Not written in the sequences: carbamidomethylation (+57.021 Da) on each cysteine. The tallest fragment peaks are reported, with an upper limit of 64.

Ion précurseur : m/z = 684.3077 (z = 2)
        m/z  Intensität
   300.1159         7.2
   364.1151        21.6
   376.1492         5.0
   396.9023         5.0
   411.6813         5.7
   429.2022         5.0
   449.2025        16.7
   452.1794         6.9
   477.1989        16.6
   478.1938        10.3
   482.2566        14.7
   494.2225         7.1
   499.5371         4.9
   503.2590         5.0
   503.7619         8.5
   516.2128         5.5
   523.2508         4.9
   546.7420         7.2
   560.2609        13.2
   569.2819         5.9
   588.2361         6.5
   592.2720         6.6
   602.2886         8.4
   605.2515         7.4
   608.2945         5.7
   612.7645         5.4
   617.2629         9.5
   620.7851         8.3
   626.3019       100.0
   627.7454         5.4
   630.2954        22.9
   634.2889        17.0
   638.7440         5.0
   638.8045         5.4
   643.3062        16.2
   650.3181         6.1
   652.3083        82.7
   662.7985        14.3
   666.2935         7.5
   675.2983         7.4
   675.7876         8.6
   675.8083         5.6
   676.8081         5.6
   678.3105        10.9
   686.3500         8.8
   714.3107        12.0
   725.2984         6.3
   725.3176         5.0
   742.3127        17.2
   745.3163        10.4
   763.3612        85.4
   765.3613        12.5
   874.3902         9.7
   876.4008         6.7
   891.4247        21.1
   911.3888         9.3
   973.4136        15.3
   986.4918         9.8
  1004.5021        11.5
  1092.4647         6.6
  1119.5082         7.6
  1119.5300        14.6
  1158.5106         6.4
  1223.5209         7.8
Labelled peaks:
* 482.2566 = y4
* 569.2819 = y5 +S
* 626.3019 = y6 +G
* 763.3612 = y7 +H
* 891.4247 = y8 +Q
* 1004.5021 = y9 +L
* 1119.5300 = y10 +D
* 560.2609 = y10^2
* 364.1151 = b3 +TM[Oxidation]D
* 477.1989 = b4 +L
* 605.2515 = b5 +Q
* 742.3127 = b6 +H
* 973.4136 = b9 +GSS
* 608.2945 = y6-H2O
* 874.3902 = y8-NH3
* 986.4918 = y9-H2O
* 300.1159 = b3-CH4SO
* 588.2361 = b5-NH3
* 678.3105 = b6-CH4SO
* 725.2984 = b6-NH3
* 478.1938 = b9-H2O^2
* 449.2025 = a4
* 652.3083 = precursor-CH4SO^2
* 675.2983 = precursor-H2O^2
* 675.8083 = precursor-NH3^2
* 376.1492 = int M[Oxidation]DL
Hits:
#1 TM[Oxidation]DLQHGSSFTK | confident
Modifications: oxidation on M2 | Theoretical neutral mass: 1366.6187 Da | Explained intensity: 63% | Cleavages seen: 8 of 11 | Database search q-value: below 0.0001 | Stretches of unproven order: T1-M2, F10-K12

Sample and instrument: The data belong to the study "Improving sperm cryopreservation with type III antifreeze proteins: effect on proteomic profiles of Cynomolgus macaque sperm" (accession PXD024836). Sample conditions: organism: Macaca fascicularis; material: sperm. Enzymatic digestion was performed using trypsin. The data come from timsTOF Pro.